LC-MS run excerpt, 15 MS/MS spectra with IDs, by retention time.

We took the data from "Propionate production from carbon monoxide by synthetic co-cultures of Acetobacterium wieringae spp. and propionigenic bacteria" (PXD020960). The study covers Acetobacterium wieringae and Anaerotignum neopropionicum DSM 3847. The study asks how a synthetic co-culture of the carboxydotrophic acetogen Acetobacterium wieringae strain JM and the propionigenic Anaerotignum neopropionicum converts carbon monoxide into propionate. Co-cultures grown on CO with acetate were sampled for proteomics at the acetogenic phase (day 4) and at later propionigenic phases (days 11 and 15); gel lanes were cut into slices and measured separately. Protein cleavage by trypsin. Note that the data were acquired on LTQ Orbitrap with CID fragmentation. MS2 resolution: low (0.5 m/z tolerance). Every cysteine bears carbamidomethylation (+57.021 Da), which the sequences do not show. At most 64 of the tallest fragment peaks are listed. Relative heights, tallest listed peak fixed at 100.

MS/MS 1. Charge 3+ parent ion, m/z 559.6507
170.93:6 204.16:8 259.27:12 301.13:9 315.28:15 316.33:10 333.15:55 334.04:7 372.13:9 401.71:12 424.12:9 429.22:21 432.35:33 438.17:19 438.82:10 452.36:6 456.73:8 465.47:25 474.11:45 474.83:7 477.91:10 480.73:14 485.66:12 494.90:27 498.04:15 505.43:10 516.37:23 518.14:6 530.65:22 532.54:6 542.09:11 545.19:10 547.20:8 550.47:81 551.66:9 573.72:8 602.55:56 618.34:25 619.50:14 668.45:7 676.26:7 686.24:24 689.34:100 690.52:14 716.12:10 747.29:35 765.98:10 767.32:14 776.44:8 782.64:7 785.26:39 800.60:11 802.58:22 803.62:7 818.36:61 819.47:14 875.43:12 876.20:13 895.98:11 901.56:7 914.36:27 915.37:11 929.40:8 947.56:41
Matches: {"IATHQPQVIAIQETK": "almost certain, 99%"}
Modifications: none
Precursor mass error: +2.7 ppm
Order taken from the database: T3-Q7, Q12-T14
Ion assignments: 505.43 [y4], 618.34 [y5], 689.34 [y6], 802.58 [y7], 401.71 [y7²⁺], 901.56 [y8], 747.29 [y13²⁺], 782.64 [y14²⁺], 776.44 [b7], 875.43 [b8], 438.17 [b8²⁺], 494.90 [b9²⁺], 530.65 [b10²⁺], 765.98 [b14²⁺], 619.50 [y5 isotope], 690.52 [y6 isotope], 803.62 [y7 isotope]

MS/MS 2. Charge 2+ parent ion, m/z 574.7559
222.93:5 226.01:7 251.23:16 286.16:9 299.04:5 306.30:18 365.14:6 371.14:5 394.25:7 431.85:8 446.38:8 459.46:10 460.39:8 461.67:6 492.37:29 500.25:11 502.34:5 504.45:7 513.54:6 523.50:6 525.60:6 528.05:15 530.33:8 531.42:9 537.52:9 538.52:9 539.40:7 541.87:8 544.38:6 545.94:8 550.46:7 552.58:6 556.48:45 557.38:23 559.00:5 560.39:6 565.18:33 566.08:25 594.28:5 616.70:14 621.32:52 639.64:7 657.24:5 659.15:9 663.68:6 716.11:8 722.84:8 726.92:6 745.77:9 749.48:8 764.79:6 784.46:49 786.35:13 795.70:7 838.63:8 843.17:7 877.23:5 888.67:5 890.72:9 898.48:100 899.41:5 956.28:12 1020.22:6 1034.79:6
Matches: {"SYNYESVMR": "almost certain, 99%"}
Modifications: none
Precursor mass error: +0.4 ppm
Order taken from the database: S6-V7, M8-R9
Ion assignments: 306.30 [y2], 492.37 [y4], 621.32 [y5], 784.46 [y6], 898.48 [y7], 531.42 [y8²⁺], 251.23 [b2], 365.14 [b3], 657.24 [b5], 500.25 [a4], 899.41 [y7 isotope]

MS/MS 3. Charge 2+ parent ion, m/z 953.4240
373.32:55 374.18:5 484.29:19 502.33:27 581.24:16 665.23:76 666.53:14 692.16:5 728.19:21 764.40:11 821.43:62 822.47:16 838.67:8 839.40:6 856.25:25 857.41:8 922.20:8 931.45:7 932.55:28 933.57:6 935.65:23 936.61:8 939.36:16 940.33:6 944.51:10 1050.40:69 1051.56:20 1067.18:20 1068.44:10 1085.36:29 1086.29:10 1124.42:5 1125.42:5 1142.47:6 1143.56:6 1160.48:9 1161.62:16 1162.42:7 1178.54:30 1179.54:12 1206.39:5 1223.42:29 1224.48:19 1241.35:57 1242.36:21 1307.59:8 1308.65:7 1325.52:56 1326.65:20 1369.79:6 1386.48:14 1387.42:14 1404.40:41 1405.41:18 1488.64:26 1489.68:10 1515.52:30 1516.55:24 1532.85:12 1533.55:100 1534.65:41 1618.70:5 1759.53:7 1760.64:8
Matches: {"AGCEYFQTQGVYEPEK": "almost certain, 99%"}
Modifications: only the fixed ones
Precursor mass error: +4.4 ppm
Protein's organism: Acetobacterium wieringae
Order taken from the database: A1-E4, T8-Q9, P14-E15
Ion assignments: 373.32 [y3], 502.33 [y4], 665.23 [y5], 764.40 [y6], 821.43 [y7], 1050.40 [y9], 1178.54 [y10], 1325.52 [y11], 1488.64 [y12], 728.19 [b6], 856.25 [b7], 1085.36 [b9], 1142.47 [b10], 1241.35 [b11], 1404.40 [b12], 1533.55 [b13], 1759.53 [b15], 931.45 [y8-H2O], 1160.48 [y10-H2O], 1307.59 [y11-H2O], 839.40 [b7-NH3], 939.36 [b8-H2O], 1124.42 [b10-H2O], 1223.42 [b11-H2O], 1386.48 [b12-H2O], 1387.42 [b12-NH3], 1515.52 [b13-H2O], 944.51 [prec-H2O²⁺], 374.18 [y3 isotope], 822.47 [y7 isotope], 857.41 [b7 isotope], 1051.56 [y9 isotope], 1086.29 [b9 isotope], 1143.56 [b10 isotope], 1179.54 [y10 isotope], 1224.48 [b11-H2O isotope], 1242.36 [b11 isotope], 1308.65 [y11-H2O isotope], 1326.65 [y11 isotope], 1405.41 [b12 isotope], 1489.68 [y12 isotope], 1534.65 [b13 isotope]

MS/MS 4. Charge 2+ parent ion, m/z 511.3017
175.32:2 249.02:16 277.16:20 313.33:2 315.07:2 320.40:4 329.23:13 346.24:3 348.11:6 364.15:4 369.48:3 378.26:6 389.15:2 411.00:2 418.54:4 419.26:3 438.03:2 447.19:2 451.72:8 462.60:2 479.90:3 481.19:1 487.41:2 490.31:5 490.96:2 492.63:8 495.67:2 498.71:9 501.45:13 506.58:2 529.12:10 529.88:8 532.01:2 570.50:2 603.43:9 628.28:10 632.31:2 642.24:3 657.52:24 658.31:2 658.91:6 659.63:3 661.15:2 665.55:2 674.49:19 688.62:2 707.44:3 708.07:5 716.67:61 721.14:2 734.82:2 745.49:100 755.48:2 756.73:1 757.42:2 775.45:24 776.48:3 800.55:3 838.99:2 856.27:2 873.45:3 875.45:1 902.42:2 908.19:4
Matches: {"IYAAIETLK": "almost certain, 99%"}
Modifications: none
Precursor mass error: +3.2 ppm
Protein's organism: Anaerotignum neopropionicum
Order taken from the database: I1-Y2, E6-K9
Ion assignments: 490.31 [y4], 603.43 [y5], 674.49 [y6], 745.49 [y7], 277.16 [b2], 348.11 [b3], 419.26 [b4]

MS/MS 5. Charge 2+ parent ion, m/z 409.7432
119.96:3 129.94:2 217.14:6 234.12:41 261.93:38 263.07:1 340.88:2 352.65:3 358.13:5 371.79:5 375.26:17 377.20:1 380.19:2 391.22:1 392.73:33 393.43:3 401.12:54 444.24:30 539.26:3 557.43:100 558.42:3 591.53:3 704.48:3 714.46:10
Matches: {"NFLPLSK": "almost certain, 98%"}
Modifications: none
Precursor mass error: +2.5 ppm
Protein's organism: Acetobacterium wieringae
Order taken from the database: P4-K7
Ion assignments: 444.24 [y4], 557.43 [y5], 704.48 [y6], 352.65 [y6²⁺], 261.93 [b2], 375.26 [b3], 217.14 [y2-NH3], 539.26 [y5-H2O], 358.13 [b3-NH3], 234.12 [y2 or a2], 401.12 [prec-H2O²⁺], 119.96 [F immonium], 558.42 [y5 isotope]

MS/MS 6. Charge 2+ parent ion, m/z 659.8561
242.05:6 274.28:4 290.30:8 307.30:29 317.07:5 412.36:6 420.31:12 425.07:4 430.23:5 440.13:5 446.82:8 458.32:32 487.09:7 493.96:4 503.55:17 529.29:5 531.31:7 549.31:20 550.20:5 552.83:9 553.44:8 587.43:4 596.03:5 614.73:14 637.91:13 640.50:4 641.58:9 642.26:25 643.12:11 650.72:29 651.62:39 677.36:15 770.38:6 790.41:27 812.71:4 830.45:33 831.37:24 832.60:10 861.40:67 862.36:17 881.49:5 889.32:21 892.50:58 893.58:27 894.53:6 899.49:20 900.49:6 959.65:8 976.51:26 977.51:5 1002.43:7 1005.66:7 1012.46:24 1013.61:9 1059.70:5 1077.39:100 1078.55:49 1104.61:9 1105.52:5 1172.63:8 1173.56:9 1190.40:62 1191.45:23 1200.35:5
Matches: {"KITDALQELCK": "almost certain, 99%"}
Modifications: only the fixed ones
Precursor mass error: +1.1 ppm
Protein's organism: Acetobacterium wieringae
Order taken from the database: none
Ion assignments: 307.30 [y2], 420.31 [y3], 549.31 [y4], 677.36 [y5], 790.41 [y6], 861.40 [y7], 976.51 [y8], 1077.39 [y9], 1190.40 [y10], 596.03 [y10²⁺], 242.05 [b2], 458.32 [b4], 529.29 [b5], 642.26 [b6], 770.38 [b7], 899.49 [b8], 1012.46 [b9], 1172.63 [b10], 531.31 [y4-H2O], 1173.56 [y10-NH3], 440.13 [b4-H2O], 881.49 [b8-H2O], 430.23 [a4], 650.72 [prec-H2O²⁺], 550.20 [y4 isotope], 643.12 [b6 isotope], 862.36 [y7 isotope], 900.49 [b8 isotope], 977.51 [y8 isotope], 1013.61 [b9 isotope], 1078.55 [y9 isotope], 1191.45 [y10 isotope]

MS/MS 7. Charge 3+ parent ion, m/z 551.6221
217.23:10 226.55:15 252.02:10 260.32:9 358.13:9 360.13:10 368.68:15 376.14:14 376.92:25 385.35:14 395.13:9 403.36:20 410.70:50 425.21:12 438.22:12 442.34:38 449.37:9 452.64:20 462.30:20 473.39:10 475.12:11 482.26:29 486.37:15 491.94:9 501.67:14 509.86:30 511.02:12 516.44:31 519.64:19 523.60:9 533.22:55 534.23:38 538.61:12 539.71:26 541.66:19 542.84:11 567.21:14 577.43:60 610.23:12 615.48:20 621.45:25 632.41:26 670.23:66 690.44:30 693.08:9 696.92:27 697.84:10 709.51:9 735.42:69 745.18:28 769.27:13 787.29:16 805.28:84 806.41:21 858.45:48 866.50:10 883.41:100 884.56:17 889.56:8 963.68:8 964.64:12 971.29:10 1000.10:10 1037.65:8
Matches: {"ASHLVIGGIDLDDEAK": "highly likely, 90%"}
Modifications: none
Precursor mass error: +1.7 ppm
Protein's organism: Anaerotignum neopropionicum
Order taken from the database: A1-I6, D13-K16
Ion assignments: 462.30 [y4], 577.43 [y5], 690.44 [y6], 805.28 [y7], 403.36 [y7²⁺], 621.45 [b6], 735.42 [b8], 963.68 [b10], 482.26 [b10²⁺], 806.41 [y7 isotope]

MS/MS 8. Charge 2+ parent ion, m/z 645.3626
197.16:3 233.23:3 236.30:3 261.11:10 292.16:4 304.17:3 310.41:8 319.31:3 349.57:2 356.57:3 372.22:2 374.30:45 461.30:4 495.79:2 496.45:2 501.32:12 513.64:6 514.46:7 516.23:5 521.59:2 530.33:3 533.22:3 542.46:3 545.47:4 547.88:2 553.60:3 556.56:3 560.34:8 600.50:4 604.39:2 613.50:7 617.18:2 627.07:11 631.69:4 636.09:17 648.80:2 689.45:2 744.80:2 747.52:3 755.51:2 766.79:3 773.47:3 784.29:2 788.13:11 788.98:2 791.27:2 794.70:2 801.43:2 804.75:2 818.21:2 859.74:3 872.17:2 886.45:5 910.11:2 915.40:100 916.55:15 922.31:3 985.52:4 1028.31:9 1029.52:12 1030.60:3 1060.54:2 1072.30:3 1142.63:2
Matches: {"M[+15.9949]ILDQIVAATAK": "almost certain, 99%"}
Modifications: oxidation on M1
Precursor mass error: +3.5 ppm
Protein's organism: Acetobacterium wieringae
Order taken from the database: M1-I2, D4-Q5, V7-A9, T10-K12
Ion assignments: 319.31 [y3], 560.34 [y6], 916.55 [y9], 1029.52 [y10], 261.11 [b2], 374.30 [b3], 617.18 [b5], 233.23 [a2], 636.09 [prec-H2O²⁺], 1030.60 [y10 isotope]

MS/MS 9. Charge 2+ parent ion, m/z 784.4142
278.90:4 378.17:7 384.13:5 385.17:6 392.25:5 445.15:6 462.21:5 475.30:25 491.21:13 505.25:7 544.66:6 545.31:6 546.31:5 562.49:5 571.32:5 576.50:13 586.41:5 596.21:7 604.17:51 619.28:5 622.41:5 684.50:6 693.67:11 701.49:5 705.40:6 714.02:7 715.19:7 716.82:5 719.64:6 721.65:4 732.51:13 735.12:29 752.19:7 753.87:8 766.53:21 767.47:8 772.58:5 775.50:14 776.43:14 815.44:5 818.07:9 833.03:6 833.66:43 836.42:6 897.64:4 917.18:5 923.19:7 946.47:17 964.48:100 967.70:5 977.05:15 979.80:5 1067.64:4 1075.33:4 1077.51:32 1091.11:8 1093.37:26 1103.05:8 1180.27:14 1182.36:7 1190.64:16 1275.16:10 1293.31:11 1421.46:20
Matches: {"YDVLIMTQESLQK": "highly likely, 90%"}
Modifications: none
Precursor mass error: +11.2 ppm
Protein's organism: Acetobacterium wieringae
Order taken from the database: Y1-D2, Q8-E9, L11-Q12
Ion assignments: 475.30 [y4], 732.51 [y6], 833.66 [y7], 964.48 [y8], 1077.51 [y9], 1190.64 [y10], 278.90 [b2], 378.17 [b3], 491.21 [b4], 735.12 [b6], 836.42 [b7], 1093.37 [b9], 1180.27 [b10], 1421.46 [b12], 815.44 [y7-H2O], 1075.33 [b9-H2O], 604.17 [y5 or b5], 946.47 [b8-H2O or y8-H2O], 775.50 [prec-H2O²⁺]

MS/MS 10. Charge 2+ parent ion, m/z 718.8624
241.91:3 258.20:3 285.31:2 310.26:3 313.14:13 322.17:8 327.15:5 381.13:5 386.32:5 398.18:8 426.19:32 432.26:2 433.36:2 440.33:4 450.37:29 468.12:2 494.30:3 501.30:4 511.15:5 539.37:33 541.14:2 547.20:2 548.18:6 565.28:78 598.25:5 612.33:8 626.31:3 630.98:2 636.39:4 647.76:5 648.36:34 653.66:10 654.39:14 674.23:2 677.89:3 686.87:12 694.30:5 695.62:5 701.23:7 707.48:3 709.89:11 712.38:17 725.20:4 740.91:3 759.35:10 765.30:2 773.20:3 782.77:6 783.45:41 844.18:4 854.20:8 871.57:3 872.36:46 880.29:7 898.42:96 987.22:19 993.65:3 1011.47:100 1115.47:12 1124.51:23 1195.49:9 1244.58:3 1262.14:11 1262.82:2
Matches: {"AAVAIIDAFDQM[+15.9949]R": "almost certain, 99%"}
Modifications: oxidation on M12
Precursor mass error: -1.9 ppm
Order taken from the database: A1-V3, M12-R13
Ion assignments: 322.17 [y2], 450.37 [y3], 565.28 [y4], 712.38 [y5], 783.45 [y6], 898.42 [y7], 1011.47 [y8], 1124.51 [y9], 1195.49 [y10], 598.25 [y10²⁺], 313.14 [b4], 426.19 [b5], 539.37 [b6], 654.39 [b7], 872.36 [b9], 1115.47 [b11], 432.26 [y3-H2O], 547.20 [y4-H2O], 548.18 [y4-NH3], 694.30 [y5-H2O], 765.30 [y6-H2O], 880.29 [y7-H2O], 636.39 [b7-H2O], 707.48 [b8-H2O], 1244.58 [b12-H2O], 285.31 [a4], 398.18 [a5], 709.89 [prec-H2O²⁺]

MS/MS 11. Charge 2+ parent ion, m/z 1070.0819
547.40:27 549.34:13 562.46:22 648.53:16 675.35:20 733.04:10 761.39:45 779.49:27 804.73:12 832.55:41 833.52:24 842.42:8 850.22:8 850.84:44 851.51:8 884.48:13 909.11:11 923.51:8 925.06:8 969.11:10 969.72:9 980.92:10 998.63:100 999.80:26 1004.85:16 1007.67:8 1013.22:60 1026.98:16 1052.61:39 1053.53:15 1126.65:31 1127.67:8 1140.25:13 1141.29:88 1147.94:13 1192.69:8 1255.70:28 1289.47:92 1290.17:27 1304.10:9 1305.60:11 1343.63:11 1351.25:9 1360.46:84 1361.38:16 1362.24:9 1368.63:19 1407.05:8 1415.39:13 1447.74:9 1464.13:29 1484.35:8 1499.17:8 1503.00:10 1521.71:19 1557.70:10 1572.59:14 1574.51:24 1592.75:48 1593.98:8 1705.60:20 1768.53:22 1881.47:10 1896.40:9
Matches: {"AAVEAAEELEQPIILQTSVK": "highly likely, 90%"}
Modifications: none
Precursor mass error: +1.0 ppm
Protein's organism: Acetobacterium wieringae
Order taken from the database: A1-E8, P12-I14, T17-K20
Ion assignments: 562.46 [y5], 675.35 [y6], 998.63 [y9], 1126.65 [y10], 1255.70 [y11], 1368.63 [y12], 1013.22 [b10], 1141.29 [b11], 1705.60 [b16], 1447.74 [b14-NH3], 884.48 [b9 or y8-NH3], 999.80 [y9 isotope], 1127.67 [y10 isotope]

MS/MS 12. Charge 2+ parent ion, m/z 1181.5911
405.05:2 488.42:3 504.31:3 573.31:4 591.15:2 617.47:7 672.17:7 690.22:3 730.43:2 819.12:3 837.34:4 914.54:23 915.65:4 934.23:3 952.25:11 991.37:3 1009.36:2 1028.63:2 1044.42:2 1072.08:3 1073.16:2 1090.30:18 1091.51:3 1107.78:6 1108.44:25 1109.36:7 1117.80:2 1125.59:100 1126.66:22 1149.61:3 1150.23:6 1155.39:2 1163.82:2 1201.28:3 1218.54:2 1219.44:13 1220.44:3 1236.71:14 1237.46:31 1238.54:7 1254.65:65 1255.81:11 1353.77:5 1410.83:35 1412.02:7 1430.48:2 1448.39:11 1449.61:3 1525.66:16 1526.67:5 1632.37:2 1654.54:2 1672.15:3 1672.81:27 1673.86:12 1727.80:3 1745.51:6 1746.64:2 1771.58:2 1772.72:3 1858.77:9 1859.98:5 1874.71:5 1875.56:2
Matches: {"AGM[+15.9949]EVSVFDGVEPNPSIETVIR": "almost certain, 99%"}
Modifications: oxidation on M3
Precursor mass error: +6.5 ppm
Protein's organism: Acetobacterium wieringae
Order taken from the database: A1-E4, P15-S16, T19-R22
Ion assignments: 488.42 [y4], 617.47 [y5], 730.43 [y6], 914.54 [y8], 1028.63 [y9], 1125.59 [y10], 1254.65 [y11], 1353.77 [y12], 1410.83 [y13], 1525.66 [y14], 1672.81 [y15], 1858.77 [y17], 405.05 [b4], 504.31 [b5], 591.15 [b6], 690.22 [b7], 837.34 [b8], 952.25 [b9], 1009.36 [b10], 1108.44 [b11], 1237.46 [b12], 1448.39 [b14], 1874.71 [b18], 1236.71 [y11-H2O], 573.31 [b6-H2O], 672.17 [b7-H2O], 819.12 [b8-H2O], 934.23 [b9-H2O], 991.37 [b10-H2O], 1090.30 [b11-H2O], 1219.44 [b12-H2O], 1430.48 [b14-H2O], 1727.80 [b17-H2O], 915.65 [y8 isotope], 1109.36 [b11 isotope], 1126.66 [y10 isotope], 1220.44 [b12-H2O isotope], 1238.54 [b12 isotope], 1255.81 [y11 isotope], 1412.02 [y13 isotope], 1526.67 [y14 isotope], 1673.86 [y15 isotope], 1875.56 [b18 isotope]

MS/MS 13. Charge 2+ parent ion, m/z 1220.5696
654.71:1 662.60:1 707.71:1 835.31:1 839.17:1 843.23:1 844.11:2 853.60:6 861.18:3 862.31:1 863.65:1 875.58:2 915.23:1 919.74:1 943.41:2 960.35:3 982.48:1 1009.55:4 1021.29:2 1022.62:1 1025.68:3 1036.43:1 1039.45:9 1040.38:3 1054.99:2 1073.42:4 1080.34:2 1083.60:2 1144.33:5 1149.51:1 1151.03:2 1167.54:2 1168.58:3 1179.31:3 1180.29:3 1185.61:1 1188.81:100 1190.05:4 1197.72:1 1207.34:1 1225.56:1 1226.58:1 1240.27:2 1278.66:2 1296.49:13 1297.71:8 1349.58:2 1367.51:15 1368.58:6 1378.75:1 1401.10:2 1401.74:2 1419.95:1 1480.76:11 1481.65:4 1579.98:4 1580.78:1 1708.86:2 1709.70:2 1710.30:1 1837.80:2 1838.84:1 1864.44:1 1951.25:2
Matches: {"AGM[+15.9949]DVLEEVLAAGEGEGGYEDKGK": "almost certain, 99%"}
Modifications: oxidation on M3
Precursor mass error: +5.5 ppm
Order taken from the database: A1-D4, V5-E8, A12-G13, G15-E16, G17-K24
Ion assignments: 853.60 [y8], 1039.45 [y10], 1168.58 [y11], 1296.49 [y13], 1367.51 [y14], 1480.76 [y15], 1025.68 [y20²⁺], 861.18 [b8], 960.35 [b9], 1073.42 [b10], 1144.33 [b11], 862.31 [b8 isotope], 1040.38 [y10 isotope], 1368.58 [y14 isotope], 1481.65 [y15 isotope]

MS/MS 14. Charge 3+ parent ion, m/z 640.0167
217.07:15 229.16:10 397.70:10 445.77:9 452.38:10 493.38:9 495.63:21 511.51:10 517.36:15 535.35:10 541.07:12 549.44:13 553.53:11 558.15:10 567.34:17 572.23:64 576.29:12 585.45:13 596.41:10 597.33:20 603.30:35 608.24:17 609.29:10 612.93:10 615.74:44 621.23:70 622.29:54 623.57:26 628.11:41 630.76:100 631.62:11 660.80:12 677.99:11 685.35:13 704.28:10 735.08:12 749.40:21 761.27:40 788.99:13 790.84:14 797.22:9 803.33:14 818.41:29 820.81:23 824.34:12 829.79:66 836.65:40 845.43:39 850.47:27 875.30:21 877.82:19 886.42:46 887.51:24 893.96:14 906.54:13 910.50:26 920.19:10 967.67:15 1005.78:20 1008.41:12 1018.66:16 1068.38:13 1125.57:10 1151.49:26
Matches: {"IDIGNGNIISATISM[+15.9949]AAIK": "highly likely, 90%"}
Modifications: oxidation on M15
Precursor mass error: +2.2 ppm
Protein's organism: Acetobacterium wieringae
Order taken from the database: I1-D2, G4-I8, S10-A11, I13-S14, M15-A17
Ion assignments: 549.44 [y5], 749.40 [y7], 850.47 [y8], 1008.41 [y10], 788.99 [y16²⁺], 845.43 [y17²⁺], 229.16 [b2], 797.22 [b8], 910.50 [b9], 1068.38 [b11], 585.45 [b12²⁺], 685.35 [b14²⁺], 829.79 [b17²⁺], 886.42 [b18²⁺], 836.65 [y17-H2O²⁺]

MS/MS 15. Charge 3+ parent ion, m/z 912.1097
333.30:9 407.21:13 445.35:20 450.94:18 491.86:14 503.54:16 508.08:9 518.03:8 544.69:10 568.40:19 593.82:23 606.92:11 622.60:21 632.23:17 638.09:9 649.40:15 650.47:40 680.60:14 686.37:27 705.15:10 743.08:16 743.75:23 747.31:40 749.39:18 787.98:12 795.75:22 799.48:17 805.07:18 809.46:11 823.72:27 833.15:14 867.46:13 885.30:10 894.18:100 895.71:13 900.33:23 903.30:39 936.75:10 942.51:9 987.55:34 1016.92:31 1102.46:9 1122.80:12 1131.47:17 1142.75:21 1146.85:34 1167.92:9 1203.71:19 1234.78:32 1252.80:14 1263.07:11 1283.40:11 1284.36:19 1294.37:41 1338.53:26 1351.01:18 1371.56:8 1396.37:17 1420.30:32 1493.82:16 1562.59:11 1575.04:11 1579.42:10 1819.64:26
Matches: {"M[+15.9949]TEDNLQSEVDAATANITAAQANLVK": "highly likely, 85%"}
Modifications: oxidation on M1
Precursor mass error: -2.0 ppm
Protein's organism: Acetobacterium wieringae
Order taken from the database: T2-S8, E9-A13, T14-A15, N16-I17, T18-A22, N23-K26
Ion assignments: 1142.75 [y11], 900.33 [y18²⁺], 1294.37 [y25²⁺], 1420.30 [b13], 1819.64 [b17], 1131.47 [b22²⁺], 1234.78 [y24-H2O²⁺], 787.98 [b15-H2O²⁺], 987.55 [b19-H2O²⁺]